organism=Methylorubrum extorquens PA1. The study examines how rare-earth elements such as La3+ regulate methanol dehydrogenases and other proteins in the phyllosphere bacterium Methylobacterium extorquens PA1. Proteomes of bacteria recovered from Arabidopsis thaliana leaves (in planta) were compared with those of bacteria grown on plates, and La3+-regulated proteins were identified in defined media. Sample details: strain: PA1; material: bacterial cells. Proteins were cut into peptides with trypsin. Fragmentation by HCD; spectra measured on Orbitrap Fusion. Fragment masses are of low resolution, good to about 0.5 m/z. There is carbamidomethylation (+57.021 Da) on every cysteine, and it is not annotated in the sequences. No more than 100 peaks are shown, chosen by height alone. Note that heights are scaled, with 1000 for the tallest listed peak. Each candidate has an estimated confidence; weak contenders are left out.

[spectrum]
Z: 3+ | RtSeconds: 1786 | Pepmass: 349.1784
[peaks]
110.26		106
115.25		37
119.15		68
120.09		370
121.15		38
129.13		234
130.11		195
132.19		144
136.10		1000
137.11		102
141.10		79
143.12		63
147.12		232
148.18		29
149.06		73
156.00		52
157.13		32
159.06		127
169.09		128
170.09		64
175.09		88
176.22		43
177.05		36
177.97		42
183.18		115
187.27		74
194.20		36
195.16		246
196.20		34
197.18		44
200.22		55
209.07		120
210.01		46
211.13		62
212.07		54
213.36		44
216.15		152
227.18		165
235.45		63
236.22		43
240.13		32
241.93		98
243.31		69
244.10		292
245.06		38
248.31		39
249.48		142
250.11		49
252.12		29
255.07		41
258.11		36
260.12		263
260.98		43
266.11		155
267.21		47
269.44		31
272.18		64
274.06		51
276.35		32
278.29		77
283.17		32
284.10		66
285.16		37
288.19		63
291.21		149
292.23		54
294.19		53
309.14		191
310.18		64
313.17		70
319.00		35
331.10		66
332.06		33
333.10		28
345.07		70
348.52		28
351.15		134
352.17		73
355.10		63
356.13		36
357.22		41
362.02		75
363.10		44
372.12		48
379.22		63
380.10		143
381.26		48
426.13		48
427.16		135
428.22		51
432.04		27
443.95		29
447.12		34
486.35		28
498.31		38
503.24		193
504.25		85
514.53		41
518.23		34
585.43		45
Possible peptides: {"GHNAYGWLK": "strong, 95%"}
PTMs: none; Formula: C49H68N14O12; Monoisotopic mass: 1044.5141 Da; Cleavages seen: 6 of 8; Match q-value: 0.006; Protein: Peptide chain release factor 2 (prfB, A0AAX3W9U9); Protein positions: 183-191; Precursor neutral mass: 1044.513 Da; Order not shown by the fragments: G1-H2, G6-W7
Peak assignments: 147.12 [y1] | 260.12 [y2] | 503.24 [y4] | 195.16 [b2] | 309.14 [b3] | 380.10 [b4] | 129.13 [y1-18] | 136.10 [imm Y] | 159.06 [imm W] | 381.26 [b4 iso1] | 504.25 [y4 iso1]